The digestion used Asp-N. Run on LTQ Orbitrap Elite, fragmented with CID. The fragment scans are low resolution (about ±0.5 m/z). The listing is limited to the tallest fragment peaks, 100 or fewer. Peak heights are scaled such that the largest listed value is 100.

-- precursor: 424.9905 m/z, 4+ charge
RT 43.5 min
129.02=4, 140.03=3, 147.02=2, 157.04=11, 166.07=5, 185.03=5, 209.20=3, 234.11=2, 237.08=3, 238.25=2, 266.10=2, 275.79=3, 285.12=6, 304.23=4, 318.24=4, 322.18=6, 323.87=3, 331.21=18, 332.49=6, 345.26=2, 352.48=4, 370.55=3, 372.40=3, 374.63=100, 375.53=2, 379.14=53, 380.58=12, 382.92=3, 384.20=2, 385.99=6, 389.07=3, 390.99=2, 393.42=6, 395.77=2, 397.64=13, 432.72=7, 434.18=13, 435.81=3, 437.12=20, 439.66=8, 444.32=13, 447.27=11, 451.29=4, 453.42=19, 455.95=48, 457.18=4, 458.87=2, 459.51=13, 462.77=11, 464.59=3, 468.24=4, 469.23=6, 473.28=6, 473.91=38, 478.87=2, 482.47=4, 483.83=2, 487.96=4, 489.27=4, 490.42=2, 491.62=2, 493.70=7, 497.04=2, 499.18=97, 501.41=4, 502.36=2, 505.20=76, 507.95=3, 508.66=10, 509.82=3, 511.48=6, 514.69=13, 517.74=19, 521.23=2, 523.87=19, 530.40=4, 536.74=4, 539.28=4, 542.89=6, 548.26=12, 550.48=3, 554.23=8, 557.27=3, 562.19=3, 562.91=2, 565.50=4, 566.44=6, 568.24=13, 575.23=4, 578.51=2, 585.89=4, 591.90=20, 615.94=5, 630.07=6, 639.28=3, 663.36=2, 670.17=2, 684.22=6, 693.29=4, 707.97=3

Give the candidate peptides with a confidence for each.
AIHVKGQLPNAHFHK
Reliability: 0.98
Competing matches: n/a

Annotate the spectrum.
{"y1": 147.02, "y4": 568.24, "y12^3": 459.51, "y13^3": 505.20, "b14^3": 517.74, "a2": 157.04}

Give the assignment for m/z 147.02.
The annotation at m/z 147.02 is y1, which stands for the last residue (K), charge 1+.

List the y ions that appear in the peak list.
y1, y4, y12 and y13.

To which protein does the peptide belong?
Large ribosomal subunit protein eL13 (rpl13, O74175), residues 2 to 16.